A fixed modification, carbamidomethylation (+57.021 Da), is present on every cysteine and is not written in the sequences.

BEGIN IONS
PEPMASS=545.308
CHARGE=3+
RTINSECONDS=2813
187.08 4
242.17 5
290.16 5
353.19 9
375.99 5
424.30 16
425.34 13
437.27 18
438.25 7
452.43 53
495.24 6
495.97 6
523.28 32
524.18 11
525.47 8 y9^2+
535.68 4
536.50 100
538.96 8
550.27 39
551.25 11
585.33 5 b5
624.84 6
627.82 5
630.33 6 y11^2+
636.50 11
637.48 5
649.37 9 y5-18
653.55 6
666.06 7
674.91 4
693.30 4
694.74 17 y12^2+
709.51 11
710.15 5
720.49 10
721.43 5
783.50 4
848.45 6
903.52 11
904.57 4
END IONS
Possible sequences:
1. VM(ox)KPIPGLDELLHR - strong, 90%
Molecular formula: C73H124N20O20S | Intensity explained: 9% | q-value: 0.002 | Measured neutral mass: 1632.902 Da | Residues the ladder does not order: V1-M2, P4-I5, P6-R14

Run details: organism=Cutibacterium granulosum DSM 20700. Enzymatic digestion was performed using trypsin. Instrument: Orbitrap Fusion Lumos (fragmentation by CID). Expect fragment mass errors of up to 0.5 m/z.